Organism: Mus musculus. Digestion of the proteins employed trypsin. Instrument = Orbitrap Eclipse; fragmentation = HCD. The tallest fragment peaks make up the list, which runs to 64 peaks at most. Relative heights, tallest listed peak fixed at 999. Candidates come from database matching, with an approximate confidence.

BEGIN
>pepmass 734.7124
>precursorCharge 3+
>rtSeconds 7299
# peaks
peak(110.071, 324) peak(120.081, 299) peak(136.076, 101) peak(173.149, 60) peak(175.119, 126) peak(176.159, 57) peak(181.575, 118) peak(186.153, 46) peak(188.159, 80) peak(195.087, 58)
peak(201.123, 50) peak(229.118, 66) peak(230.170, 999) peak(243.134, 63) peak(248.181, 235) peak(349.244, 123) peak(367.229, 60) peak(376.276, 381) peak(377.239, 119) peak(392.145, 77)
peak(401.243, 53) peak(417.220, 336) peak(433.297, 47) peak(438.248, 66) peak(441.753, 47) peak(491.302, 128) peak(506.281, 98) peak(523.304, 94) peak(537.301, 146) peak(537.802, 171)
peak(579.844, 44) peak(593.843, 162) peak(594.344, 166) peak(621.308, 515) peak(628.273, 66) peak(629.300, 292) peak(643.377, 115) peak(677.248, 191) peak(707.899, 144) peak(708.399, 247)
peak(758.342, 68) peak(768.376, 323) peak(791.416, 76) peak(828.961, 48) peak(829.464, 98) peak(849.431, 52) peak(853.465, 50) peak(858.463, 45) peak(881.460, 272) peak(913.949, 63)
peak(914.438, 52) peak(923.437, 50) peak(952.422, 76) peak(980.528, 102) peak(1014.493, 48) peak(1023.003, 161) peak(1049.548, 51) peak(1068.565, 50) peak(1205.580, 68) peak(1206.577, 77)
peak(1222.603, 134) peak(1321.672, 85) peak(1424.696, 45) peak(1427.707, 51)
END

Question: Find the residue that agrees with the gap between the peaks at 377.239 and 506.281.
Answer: Delta = 129.042; match: glutamate (E) (residue mass 129.043).

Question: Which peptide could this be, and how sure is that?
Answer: (+229.16)-FEDFLVSMENNRDK(+229.16) (99%)

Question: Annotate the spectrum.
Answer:
y1	376.276
y2	491.302
y5²⁺	438.248
y8	1222.603
y9	1321.672
y11²⁺	791.416
b1	377.239
b2	506.281
b3	621.308
b4	768.376
b5	881.460
b6	980.528
y5-NH3	858.463
y8-NH3	1205.580
b7-H2O	1049.548
a1	349.244
a5	853.465
int. EDF	392.145
immonium F	120.081
cleaved tag	230.170
y8-NH3 isotope	1206.577

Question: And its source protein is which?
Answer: Spectrin beta chain, erythrocytic (Sptb, P15508), residues 1202 to 1215.

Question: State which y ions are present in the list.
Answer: y1, y2, y5, y8, y9 and y11.

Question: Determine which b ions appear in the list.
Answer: b1, b2, b3, b4, b5 and b6.

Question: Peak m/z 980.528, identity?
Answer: The annotation at m/z 980.528 is b6, which stands for the first 6 residues (FEDFLV), charge 1+.